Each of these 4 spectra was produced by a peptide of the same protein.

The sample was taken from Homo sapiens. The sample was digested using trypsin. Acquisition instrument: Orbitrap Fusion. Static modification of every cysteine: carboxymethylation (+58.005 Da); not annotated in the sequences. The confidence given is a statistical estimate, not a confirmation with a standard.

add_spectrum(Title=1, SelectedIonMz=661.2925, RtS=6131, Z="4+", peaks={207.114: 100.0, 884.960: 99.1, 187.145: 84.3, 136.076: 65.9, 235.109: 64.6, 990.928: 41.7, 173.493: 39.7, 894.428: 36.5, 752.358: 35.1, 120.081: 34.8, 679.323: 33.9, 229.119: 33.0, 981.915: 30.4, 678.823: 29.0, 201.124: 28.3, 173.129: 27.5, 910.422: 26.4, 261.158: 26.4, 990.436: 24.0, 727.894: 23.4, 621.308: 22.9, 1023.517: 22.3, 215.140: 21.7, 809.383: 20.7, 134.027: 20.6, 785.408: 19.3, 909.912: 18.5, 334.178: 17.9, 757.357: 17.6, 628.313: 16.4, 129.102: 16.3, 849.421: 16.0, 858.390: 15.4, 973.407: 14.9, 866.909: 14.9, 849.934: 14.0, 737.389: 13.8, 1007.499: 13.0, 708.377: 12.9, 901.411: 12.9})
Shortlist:
1) AYVESICSNNFDSFLHETHENK [high]
Peak identities: imm(F) at 120.081, y1-H2O at 129.102, imm(Y) at 136.076, internal SI-CO at 173.129, internal SI at 201.124, a2 at 207.114, internal VE at 229.119, b2 at 235.109, y2 at 261.158, b3 at 334.178, y10++ at 621.308, y5 at 628.313, y11++ at 678.823, y11++ M+1 at 679.323, y12++ at 752.358, y6 at 757.357, y13++ at 809.383, y7 at 894.428, y15-NH3++ at 901.411, y15++ at 909.912, y16-NH3++ at 981.915, y16++ at 990.436, y8 at 1007.499

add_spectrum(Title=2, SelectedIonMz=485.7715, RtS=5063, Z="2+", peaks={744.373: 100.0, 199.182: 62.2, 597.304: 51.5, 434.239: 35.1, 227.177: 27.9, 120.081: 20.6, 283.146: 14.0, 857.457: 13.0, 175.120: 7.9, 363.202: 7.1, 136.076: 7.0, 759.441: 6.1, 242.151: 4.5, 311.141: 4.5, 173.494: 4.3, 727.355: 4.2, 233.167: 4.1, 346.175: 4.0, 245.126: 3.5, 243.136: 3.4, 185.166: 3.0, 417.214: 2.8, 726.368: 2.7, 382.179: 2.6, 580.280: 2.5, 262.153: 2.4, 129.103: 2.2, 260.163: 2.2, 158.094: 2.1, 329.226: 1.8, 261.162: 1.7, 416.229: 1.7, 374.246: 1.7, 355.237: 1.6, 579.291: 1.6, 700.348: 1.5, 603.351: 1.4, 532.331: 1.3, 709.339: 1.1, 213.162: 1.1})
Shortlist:
1) LLFYATSR [high]
Peak identities: imm(F) at 120.081, imm(Y) at 136.076, y1-NH3 at 158.094, y1 at 175.120, a2 at 199.182, b2 at 227.177, internal LF-CO at 233.167, y2-NH3 at 245.126, internal LF at 261.162, y2 at 262.153, internal FY-CO at 283.146, internal FY at 311.141, y3-NH3 at 346.175, y3 at 363.202, b3 at 374.246, internal FYA at 382.179, y4-H2O at 416.229, y4-NH3 at 417.214, y4 at 434.239, y5-H2O at 579.291, y5-NH3 at 580.280, y5 at 597.304, y6-H2O at 726.368, y6 at 744.373, y7 at 857.457

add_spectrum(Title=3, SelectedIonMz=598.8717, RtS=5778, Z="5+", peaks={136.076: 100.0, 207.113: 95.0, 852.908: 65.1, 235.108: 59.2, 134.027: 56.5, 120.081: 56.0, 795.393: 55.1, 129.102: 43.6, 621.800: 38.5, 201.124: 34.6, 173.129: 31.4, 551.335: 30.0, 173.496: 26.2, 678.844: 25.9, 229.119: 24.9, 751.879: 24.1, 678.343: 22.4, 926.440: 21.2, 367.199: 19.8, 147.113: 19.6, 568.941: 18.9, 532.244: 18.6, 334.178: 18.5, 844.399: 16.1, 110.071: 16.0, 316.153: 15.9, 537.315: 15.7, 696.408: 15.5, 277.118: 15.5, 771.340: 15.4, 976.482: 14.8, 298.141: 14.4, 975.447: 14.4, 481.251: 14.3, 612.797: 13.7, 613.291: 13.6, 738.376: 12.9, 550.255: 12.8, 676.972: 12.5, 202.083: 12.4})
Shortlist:
1) AYVESICSNNFDSFLHETHENKYGK [high]
Peak identities: imm(H) at 110.071, imm(F) at 120.081, y1-H2O at 129.102, imm(Y) at 136.076, y1 at 147.113, internal SI-CO at 173.129, internal SI at 201.124, internal SN at 202.083, a2 at 207.113, internal VE at 229.119, b2 at 235.108, internal VES-H2O at 298.141, internal VES at 316.153, b3 at 334.178, y3 at 367.199, b5-H2O at 532.244, b5 at 550.255, y14+++ at 568.941, y10-H2O++ at 612.797, y10-NH3++ at 613.291, y10++ at 621.800, y11++ at 678.343, y11++ M+1 at 678.844, y6 at 738.376, y12++ at 751.879, y13++ at 795.393, y14-NH3++ at 844.399, y14++ at 852.908, y15++ at 926.440, y8 at 976.482

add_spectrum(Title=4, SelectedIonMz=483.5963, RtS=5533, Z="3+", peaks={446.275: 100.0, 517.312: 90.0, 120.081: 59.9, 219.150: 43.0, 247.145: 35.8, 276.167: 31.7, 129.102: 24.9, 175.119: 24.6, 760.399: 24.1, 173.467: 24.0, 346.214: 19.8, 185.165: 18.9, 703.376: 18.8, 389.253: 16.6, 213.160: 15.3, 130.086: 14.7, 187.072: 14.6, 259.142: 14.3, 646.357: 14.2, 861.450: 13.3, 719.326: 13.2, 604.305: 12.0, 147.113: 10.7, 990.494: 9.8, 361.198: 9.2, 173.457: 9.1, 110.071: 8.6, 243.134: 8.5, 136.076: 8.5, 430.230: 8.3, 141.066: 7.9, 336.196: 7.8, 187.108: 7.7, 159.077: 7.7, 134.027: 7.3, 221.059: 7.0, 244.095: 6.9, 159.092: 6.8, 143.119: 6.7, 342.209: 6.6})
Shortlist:
1) FVVLETGGEAGITR [high]
Peak identities: imm(F) at 120.081, internal TG-H2O at 141.066, internal TG at 159.077, y1 at 175.119, internal VL-CO at 185.165, internal GE at 187.072, internal VL at 213.160, a2 at 219.150, internal LE at 243.134, internal GGE at 244.095, b2 at 247.145, y2-NH3 at 259.142, y2 at 276.167, b3 at 346.214, y3 at 389.253, y4 at 446.275, y5 at 517.312, y6 at 646.357, y7 at 703.376, y8 at 760.399, y9 at 861.450, y10 at 990.494

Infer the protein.
Zinc finger CCCH-type antiviral protein 1 (ZC3HAV1, Q7Z2W4).

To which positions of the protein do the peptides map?
FVVLETGGEAGITR (49-62), LLFYATSR (784-791), AYVESICSNNFDSFLHETHENK (792-813), AYVESICSNNFDSFLHETHENKYGK (792-816).

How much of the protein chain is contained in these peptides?
Of 902 residues, they cover 47 (5%).